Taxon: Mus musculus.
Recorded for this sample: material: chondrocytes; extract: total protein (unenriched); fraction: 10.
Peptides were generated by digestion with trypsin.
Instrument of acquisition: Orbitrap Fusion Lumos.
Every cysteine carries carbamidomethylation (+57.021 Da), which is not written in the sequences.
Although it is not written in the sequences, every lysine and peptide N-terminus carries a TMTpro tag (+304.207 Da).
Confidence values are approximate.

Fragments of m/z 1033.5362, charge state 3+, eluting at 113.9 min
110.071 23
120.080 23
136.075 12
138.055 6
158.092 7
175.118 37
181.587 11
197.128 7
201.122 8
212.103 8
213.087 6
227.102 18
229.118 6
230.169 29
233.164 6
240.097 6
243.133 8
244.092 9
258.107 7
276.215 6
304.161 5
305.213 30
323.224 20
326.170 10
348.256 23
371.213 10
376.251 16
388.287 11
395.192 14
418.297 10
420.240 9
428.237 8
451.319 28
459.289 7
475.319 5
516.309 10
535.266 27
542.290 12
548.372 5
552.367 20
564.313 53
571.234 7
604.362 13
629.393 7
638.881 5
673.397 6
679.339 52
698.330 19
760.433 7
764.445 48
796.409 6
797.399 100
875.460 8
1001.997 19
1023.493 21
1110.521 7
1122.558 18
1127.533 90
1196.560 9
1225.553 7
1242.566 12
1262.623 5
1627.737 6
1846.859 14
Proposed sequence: DN(deam)YVPEVSALDQEIIEVDPDTK [90%]
Chemical formula: C124[13C]14H218N26[15N]4O49
Share of listed intensity explained: 33%
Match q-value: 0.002
Protein: Small ribosomal subunit protein eS17 (Rps17, P63276)
Position in protein: 82-103
Species: Mus musculus
Residues the ladder does not order: P5-E6, S8-D18, P19-D20
Matched peaks: 797.40 is b4 | 764.45 is y4 | 305.21 is intact tag | 451.32 is y1 | 535.27 is b2 | 1023.49 is b6 | 552.37 is y2 | 698.33 is b3 | 1122.56 is b7 | 136.08 is Y immonium | 326.17 is int VPE | 420.24 is b1 | 1262.62 is b9-18